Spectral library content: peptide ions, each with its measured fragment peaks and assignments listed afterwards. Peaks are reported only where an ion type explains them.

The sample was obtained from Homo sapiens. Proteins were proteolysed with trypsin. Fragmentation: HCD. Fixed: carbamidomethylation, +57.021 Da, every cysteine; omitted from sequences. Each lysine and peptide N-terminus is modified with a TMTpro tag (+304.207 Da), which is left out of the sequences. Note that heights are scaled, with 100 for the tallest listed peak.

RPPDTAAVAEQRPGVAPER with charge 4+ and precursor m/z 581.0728
[112.087, 17] = imm R-NH3
[158.092, 11] = y1-NH3
[175.119, 81] = y1
[305.215, 15] = whole tag
[363.199, 12] = y7²⁺
[384.187, 19] = y3-NH3
[385.729, 61] = b4²⁺
[401.214, 11] = y3
[472.249, 13] = y4
[505.279, 61] = y9²⁺
[507.289, 23] = b7²⁺
[532.963, 14] = b12³⁺
[556.823, 32] = b8²⁺
[592.341, 23] = b9²⁺
[605.318, 19] = y11²⁺
[620.989, 15] = y18³⁺
[628.337, 11] = y6
[641.022, 11] = b16³⁺
[641.360, 18] = b16³⁺ iso1
[654.853, 21] = y12²⁺
[656.862, 37] = b10²⁺
[690.371, 25] = y13²⁺
[716.388, 23] = b18³⁺
[725.392, 100] = y7
[776.412, 72] = y15²⁺
[882.454, 19] = y17²⁺
[930.980, 48] = y18²⁺
Estimated probability: 99%

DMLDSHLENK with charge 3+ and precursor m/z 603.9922
[110.071, 100] = imm H
[197.103, 7] = int SH-CO
[215.138, 1] = int LE-CO
[223.155, 2] = int HL-CO
[225.098, 12] = int SH
[243.133, 1] = int LE
[251.150, 3] = int HL
[305.214, 9] = whole tag
[338.181, 4] = int SHL
[420.241, 11] = b1
[451.319, 13] = y1
[467.223, 1] = int SHLE
[472.777, 2] = y5²⁺
[493.239, 6] = b6-H2O²⁺
[502.244, 9] = b6²⁺
[516.293, 1] = y6²⁺
[548.336, 1] = y2-NH3
[551.280, 13] = b2
[558.786, 3] = b7²⁺
[565.362, 17] = y2
[623.308, 2] = b8²⁺
[636.371, 2] = a3
[664.365, 9] = b3
[676.393, 6] = y3-H2O
[677.382, 3] = y3-NH3
[694.404, 26] = y3
[779.390, 44] = b4
[807.487, 17] = y4
[838.427, 6] = a5
[848.413, 14] = b5-H2O
[866.422, 41] = b5
[944.547, 2] = y5
[975.488, 3] = a6
[985.466, 1] = b6-H2O
[1003.480, 4] = b6
[1031.575, 1] = y6
Estimated probability: 99%

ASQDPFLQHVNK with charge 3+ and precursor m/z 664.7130
[110.071, 53] = imm H
[120.081, 6] = imm F
[209.139, 9] = int HV-CO
[217.133, 12] = int PF-CO
[237.134, 7] = int HV
[245.128, 10] = int PF
[266.124, 3] = int QH
[305.215, 10] = whole tag
[331.124, 3] = int SQD
[348.257, 2] = a1
[358.212, 4] = int PFL
[376.253, 13] = b1
[379.208, 2] = int LQH
[401.249, 10] = y4²⁺
[451.321, 17] = y1
[456.767, 3] = y5-NH3²⁺
[463.285, 7] = b2
[486.270, 5] = int PFLQ
[548.335, 4] = y2-NH3
[563.350, 2] = a3
[565.364, 49] = y2
[591.343, 9] = b3
[623.329, 6] = int PFLQH
[635.372, 3] = y8-NH3²⁺
[643.881, 6] = y8²⁺
[688.362, 3] = b4-H2O
[706.370, 100] = b4
[722.396, 5] = int PFLQHV
[801.491, 19] = y4
[803.422, 5] = b5
[912.524, 6] = y5-NH3
[922.495, 9] = a6
[929.552, 4] = y5
[950.491, 28] = b6
[1035.582, 4] = a7
[1063.575, 13] = b7
[1191.633, 12] = b8
[1286.751, 3] = y8
Estimated probability: 99%

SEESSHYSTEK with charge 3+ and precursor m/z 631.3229
[110.071, 100] = imm H
[136.076, 9] = imm Y
[197.103, 5] = int SH-CO
[225.098, 2] = int SH
[273.135, 2] = int HY-CO
[301.129, 3] = int HY
[305.216, 4] = whole tag
[388.161, 1] = int SHY
[392.247, 2] = b1
[451.322, 13] = y1
[472.227, 11] = b6-H2O²⁺
[481.232, 14] = b6²⁺
[521.291, 6] = b2
[525.780, 1] = y6-H2O²⁺
[534.786, 2] = y6²⁺
[562.354, 2] = y2-H2O
[562.764, 4] = b7²⁺
[580.365, 10] = y2
[597.273, 4] = b8-H2O²⁺
[606.281, 3] = b8²⁺
[622.338, 1] = a3
[650.334, 13] = b3
[681.413, 11] = y3
[709.368, 2] = a4
[719.354, 6] = b4-H2O
[737.365, 19] = b4
[750.432, 3] = y4-H2O
[768.444, 32] = y4
[796.402, 11] = a5
[806.387, 26] = b5-H2O
[824.397, 49] = b5
[913.494, 2] = y5-H2O
[931.508, 16] = y5
[961.456, 4] = b6
[1068.561, 2] = y6
Estimated probability: 99%

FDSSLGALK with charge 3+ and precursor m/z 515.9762
[120.081, 38] = imm F
[305.216, 14] = whole tag
[451.321, 100] = y1
[452.283, 11] = b1
[564.405, 30] = y2
[567.310, 19] = b2
[618.419, 9] = y3-NH3
[635.442, 7] = y3
[636.331, 10] = b3-H2O
[654.342, 17] = b3
[692.464, 18] = y4
[713.379, 10] = a4
[723.364, 40] = b4-H2O
[741.374, 58] = b4
[911.480, 17] = b6
[982.518, 6] = b7
Estimated probability: 99%